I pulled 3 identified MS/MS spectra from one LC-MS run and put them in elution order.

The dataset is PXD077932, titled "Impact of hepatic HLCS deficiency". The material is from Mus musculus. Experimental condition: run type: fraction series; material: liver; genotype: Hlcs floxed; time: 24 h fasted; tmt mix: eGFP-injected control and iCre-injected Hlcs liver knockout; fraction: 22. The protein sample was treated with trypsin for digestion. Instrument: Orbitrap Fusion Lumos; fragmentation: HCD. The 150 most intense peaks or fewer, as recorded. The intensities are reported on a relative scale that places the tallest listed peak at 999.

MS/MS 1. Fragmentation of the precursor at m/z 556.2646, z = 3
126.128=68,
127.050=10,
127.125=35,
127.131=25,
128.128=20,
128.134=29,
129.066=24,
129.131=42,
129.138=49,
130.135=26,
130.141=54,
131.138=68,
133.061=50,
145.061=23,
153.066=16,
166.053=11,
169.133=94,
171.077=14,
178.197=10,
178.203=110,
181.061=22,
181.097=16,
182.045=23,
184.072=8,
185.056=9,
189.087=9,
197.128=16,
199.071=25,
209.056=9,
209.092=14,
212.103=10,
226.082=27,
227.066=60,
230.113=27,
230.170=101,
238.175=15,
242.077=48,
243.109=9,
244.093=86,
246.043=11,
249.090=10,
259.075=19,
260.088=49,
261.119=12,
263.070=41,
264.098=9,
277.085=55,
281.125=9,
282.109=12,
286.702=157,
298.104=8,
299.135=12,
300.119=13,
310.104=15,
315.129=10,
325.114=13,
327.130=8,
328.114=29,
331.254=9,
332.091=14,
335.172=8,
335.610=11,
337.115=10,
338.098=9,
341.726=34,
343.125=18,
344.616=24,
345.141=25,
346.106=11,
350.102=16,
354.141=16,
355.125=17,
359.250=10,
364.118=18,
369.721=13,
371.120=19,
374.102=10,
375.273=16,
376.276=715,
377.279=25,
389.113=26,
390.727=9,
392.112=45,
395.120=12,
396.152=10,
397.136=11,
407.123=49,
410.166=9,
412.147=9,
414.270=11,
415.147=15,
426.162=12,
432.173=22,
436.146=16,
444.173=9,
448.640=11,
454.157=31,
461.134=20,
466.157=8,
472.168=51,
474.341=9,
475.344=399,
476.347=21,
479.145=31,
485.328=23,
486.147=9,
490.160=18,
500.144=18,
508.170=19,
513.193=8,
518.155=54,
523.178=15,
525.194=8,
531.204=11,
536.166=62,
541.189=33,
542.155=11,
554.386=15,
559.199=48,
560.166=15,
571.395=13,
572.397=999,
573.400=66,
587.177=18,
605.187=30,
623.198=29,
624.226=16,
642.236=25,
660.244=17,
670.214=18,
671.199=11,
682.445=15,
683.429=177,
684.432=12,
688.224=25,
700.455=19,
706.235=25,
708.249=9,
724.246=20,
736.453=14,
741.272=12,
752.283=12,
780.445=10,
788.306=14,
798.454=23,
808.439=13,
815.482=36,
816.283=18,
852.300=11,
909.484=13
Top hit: GSDM(+15.99)ESTQDQPVK(+229.16)
How sure: very strong
Theoretical neutral mass: 1665.7719 Da | Precursor error: +0.1 ppm | Share of listed intensity explained: 76% | Cleavages seen: 11 of 12 | Taxon: Mus musculus | Measured neutral mass: 1665.772 Da
Peak assignments:
- y1, 376.276
- y2, 475.344
- y2++, 238.175
- y3, 572.397
- y3++, 286.702
- y4, 700.455
- y5, 815.482
- b2, 145.061
- b3, 260.088
- b4, 407.123
- b5, 536.166
- b6, 623.198
- b7, 724.246
- b8, 852.300
- y1-NH3, 359.250
- y3-H2O, 554.386
- y4-H2O, 682.445
- y4-NH3, 683.429
- y5-NH3, 798.454
- b3-H2O, 242.077
- b4-CH4SO, 343.125
- b4-H2O, 389.113
- b5-CH4SO, 472.168
- b5-H2O, 518.155
- b6-CH4SO, 559.199
- b6-H2O, 605.187
- b7-CH4SO, 660.244
- b7-H2O, 706.235
- b8-CH4SO, 788.306
- a5, 508.170
- int PV-CO, 169.133
- int ST-H2O, 171.077
- int ST, 189.087
- int PV, 197.128
- int TQ-H2O, 212.103
- int TQ, 230.113
- int QD, 244.093
- int M(+15.99)E-CO, 249.090
- int M(+15.99)E-H2O, 259.075
- int DM(+15.99), 263.070
- int M(+15.99)E, 277.085
- int TQD-H2O, 327.130
- int SDM(+15.99)-H2O, 332.091
- int TQD, 345.141
- int M(+15.99)ES-H2O, 346.106
- int SDM(+15.99), 350.102
- int M(+15.99)ES, 364.118
- int DM(+15.99)E-H2O, 374.102
- int DM(+15.99)E, 392.112
- int STQD, 432.173
- int SDM(+15.99)E, 479.145
- cleaved tag, 230.170
- tag reporter, 126.128
- tag reporter, 127.125
- tag reporter, 127.131
- tag reporter, 128.128
- tag reporter, 128.134
- tag reporter, 129.131
- tag reporter, 129.138
- tag reporter, 130.135
- tag reporter, 130.141
- tag reporter, 131.138
- y1 isotope, 377.279
- y2 isotope, 476.347
- y3 isotope, 573.400
- y4-NH3 isotope, 684.432

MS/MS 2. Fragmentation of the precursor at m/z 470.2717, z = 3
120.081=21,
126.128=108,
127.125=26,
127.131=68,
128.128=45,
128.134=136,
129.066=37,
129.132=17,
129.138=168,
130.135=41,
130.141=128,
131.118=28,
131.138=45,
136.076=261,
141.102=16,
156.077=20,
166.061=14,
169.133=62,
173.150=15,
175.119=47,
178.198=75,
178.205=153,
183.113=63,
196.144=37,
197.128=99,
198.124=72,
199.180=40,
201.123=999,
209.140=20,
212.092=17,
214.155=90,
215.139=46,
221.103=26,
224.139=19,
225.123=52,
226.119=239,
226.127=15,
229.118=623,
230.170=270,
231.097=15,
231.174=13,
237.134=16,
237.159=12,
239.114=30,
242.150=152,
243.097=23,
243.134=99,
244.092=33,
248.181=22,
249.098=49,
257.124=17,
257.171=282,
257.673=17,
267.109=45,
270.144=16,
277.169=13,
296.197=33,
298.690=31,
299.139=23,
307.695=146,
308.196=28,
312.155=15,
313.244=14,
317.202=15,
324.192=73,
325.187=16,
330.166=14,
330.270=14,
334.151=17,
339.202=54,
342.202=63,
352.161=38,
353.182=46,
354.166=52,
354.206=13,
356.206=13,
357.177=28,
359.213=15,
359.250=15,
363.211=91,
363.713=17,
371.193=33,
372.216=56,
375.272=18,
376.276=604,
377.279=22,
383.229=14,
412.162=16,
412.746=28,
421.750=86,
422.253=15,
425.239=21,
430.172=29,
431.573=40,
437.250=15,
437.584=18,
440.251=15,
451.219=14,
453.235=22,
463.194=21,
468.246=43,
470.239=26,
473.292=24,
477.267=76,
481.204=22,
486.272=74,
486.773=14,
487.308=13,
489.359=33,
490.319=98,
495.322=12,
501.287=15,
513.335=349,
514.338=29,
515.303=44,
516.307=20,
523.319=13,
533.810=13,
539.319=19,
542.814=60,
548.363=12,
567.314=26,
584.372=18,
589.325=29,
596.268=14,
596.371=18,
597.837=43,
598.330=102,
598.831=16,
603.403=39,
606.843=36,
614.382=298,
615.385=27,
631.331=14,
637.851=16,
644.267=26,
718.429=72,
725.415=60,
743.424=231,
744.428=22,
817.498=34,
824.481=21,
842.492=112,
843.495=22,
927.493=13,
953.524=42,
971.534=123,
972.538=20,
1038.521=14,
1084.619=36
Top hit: VPQIEVETHK(+229.16)
How sure: very strong
Theoretical neutral mass: 1407.7925 Da | Precursor error: +0.6 ppm | Share of listed intensity explained: 51% | Cleavages seen: 9 of 9 | Taxon: Mus musculus | Measured neutral mass: 1407.793 Da
Peak assignments:
- y1, 376.276
- y2, 513.335
- y2++, 257.171
- y3, 614.382
- y3++, 307.695
- y4, 743.424
- y4++, 372.216
- y5, 842.492
- y5++, 421.750
- y6, 971.534
- y6++, 486.272
- y7, 1084.619
- y7++, 542.814
- y8++, 606.843
- y9+++, 437.250
- b2, 197.128
- b3, 325.187
- b5, 567.314
- y1-NH3, 359.250
- y2-H2O, 495.322
- y3-H2O, 596.371
- y3-H2O++, 298.690
- y4-H2O, 725.415
- y4-H2O++, 363.211
- y5-H2O, 824.481
- y5-H2O++, 412.746
- y6-H2O, 953.524
- y6-H2O++, 477.267
- y7-H2O++, 533.810
- y8-H2O++, 597.837
- y8-NH3++, 598.330
- a2, 169.133
- a5, 539.319
- int VET-H2O, 312.155
- int IEV-H2O, 324.192
- int VET, 330.166
- int PQI, 339.202
- int IEV, 342.202
- int QIE-H2O, 353.182
- int QIE, 371.193
- int PQIE, 468.246
- cleaved tag, 230.170
- tag reporter, 126.128
- tag reporter, 127.125
- tag reporter, 127.131
- tag reporter, 128.128
- tag reporter, 128.134
- tag reporter, 129.132
- tag reporter, 129.138
- tag reporter, 130.135
- tag reporter, 130.141
- tag reporter, 131.138
- cleaved tag isotope, 231.174
- y2++ isotope, 257.673
- y3++ isotope, 308.196
- y4-H2O++ isotope, 363.713
- y1 isotope, 377.279
- y5++ isotope, 422.253
- y9+++ isotope, 437.584
- y6++ isotope, 486.773
- y2 isotope, 514.338
- y8-NH3++ isotope, 598.831
- y3 isotope, 615.385
- y4 isotope, 744.428
- y5 isotope, 843.495
- y6 isotope, 972.538

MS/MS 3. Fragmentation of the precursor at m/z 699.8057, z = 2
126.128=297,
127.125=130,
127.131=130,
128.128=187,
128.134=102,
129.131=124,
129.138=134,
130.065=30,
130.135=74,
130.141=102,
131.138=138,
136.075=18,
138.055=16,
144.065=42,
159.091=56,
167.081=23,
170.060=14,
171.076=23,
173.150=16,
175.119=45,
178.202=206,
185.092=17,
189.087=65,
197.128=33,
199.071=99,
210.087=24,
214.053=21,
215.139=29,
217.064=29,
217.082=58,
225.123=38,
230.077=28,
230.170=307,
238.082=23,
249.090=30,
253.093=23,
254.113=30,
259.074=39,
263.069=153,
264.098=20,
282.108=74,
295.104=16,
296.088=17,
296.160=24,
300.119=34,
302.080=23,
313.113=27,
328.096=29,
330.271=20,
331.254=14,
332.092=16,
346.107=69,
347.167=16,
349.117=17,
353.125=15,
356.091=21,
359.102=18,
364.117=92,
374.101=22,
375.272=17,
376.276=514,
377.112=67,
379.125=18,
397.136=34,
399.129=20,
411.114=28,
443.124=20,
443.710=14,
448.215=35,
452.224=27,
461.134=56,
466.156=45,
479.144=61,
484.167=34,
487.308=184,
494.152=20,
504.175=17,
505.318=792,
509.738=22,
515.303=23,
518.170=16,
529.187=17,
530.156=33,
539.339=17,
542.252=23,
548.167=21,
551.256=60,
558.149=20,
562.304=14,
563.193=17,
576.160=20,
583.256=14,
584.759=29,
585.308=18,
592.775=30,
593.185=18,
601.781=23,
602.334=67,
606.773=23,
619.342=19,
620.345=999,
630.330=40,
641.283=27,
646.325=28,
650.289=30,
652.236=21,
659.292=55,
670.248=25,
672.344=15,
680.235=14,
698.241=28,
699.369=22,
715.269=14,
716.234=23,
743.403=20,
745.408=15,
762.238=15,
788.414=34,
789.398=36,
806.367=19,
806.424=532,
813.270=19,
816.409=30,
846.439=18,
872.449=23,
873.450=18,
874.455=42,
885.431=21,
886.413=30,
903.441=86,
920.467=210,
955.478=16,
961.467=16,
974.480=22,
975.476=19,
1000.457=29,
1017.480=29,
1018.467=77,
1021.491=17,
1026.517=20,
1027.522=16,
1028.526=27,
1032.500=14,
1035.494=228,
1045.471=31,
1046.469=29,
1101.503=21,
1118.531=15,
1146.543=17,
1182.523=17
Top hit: DTM(+15.99)DNWDEK(+229.16)
How sure: very strong
Theoretical neutral mass: 1397.5972 Da | Precursor error: -0.3 ppm | Share of listed intensity explained: 71% | Cleavages seen: 7 of 8 | Taxon: Mus musculus | Measured neutral mass: 1397.597 Da
Peak assignments:
- y1, 376.276
- y2, 505.318
- y3, 620.345
- y4, 806.424
- y5, 920.467
- y6, 1035.494
- y7, 1182.523
- b2, 217.082
- b3, 364.117
- b4, 479.144
- b5, 593.185
- y2-H2O, 487.308
- y3-H2O, 602.334
- y4-H2O, 788.414
- y4-NH3, 789.398
- y5-NH3, 903.441
- y5-NH3++, 452.224
- y6-H2O, 1017.480
- y6-NH3, 1018.467
- y6-NH3++, 509.738
- y7-CH4SO, 1118.531
- y7-NH3++, 583.256
- b2-H2O, 199.071
- b3-CH4SO, 300.119
- b3-H2O, 346.107
- b4-H2O, 461.134
- b5-CH4SO, 529.187
- b5-NH3, 576.160
- b6-CH4SO, 715.269
- b6-NH3, 762.238
- a2, 189.087
- int DN, 230.077
- int TM(+15.99), 249.090
- int M(+15.99)D, 263.069
- int M(+15.99)DN, 377.112
- int M(+15.99)DNW, 563.193
- imm. W, 159.091
- cleaved tag, 230.170
- tag reporter, 126.128
- tag reporter, 127.125
- tag reporter, 127.131
- tag reporter, 128.128
- tag reporter, 128.134
- tag reporter, 129.131
- tag reporter, 129.138
- tag reporter, 130.135
- tag reporter, 130.141
- tag reporter, 131.138